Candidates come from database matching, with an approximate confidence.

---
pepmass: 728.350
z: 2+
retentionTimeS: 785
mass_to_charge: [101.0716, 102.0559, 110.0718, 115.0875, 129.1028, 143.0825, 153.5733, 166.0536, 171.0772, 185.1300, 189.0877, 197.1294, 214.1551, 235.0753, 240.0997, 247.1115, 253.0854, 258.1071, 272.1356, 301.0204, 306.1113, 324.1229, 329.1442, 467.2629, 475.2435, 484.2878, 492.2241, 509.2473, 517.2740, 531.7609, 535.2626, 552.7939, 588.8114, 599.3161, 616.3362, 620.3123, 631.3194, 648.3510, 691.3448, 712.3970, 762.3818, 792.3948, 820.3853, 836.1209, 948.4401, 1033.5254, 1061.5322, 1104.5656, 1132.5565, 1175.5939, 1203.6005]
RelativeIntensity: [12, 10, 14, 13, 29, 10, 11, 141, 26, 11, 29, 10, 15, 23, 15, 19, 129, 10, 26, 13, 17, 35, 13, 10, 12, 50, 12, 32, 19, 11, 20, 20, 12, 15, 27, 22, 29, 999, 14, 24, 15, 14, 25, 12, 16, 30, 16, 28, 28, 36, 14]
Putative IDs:
  RDYGKAEQLAASM(ox) [99%]
Mods: oxidation on M13
Formula: C60H98N18O22S
Calculated mass: 1454.6824 Da
Share of listed intensity explained: 27%
Taxon: Nitrospira moscoviensis
Measured neutral mass: 1454.685 Da
Specificity: one end was not made by the enzyme
Order taken from the database: R1-D2, Y3-G4
Assignments:
| m/z | ion |
|---|---|
| 101.0716 | imm(Q) |
| 102.0559 | imm(E) |
| 166.0536 | y1 |
| 189.0877 | y2-CH4SO |
| 235.0753 | y2-H2O |
| 253.0854 | y2 |
| 272.1356 | b2 |
| 306.1113 | y3-H2O |
| 324.1229 | y3 |
| 329.1442 | internal AEQ |
| 492.2241 | b4 |
| 620.3123 | b5 |
| 691.3448 | b6 |
| 792.3948 | a7 |
| 820.3853 | b7 |
| 948.4401 | b8 |
| 1061.5322 | b9 |
| 1132.5565 | b10 |
| 1203.6005 | b11 |

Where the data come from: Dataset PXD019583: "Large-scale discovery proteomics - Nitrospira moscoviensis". The origin of the sample is Nitrospira moscoviensis. Sample details: strain: M-1; genome: NZ_CP011801.1; material: cells; medium: NOB mineral salts medium with nitrite; setting: membrane bioreactor, steady state; extract: membrane protein fraction (DDM solubilised). Digest: chymotrypsin. The instrument in this experiment was Q Exactive.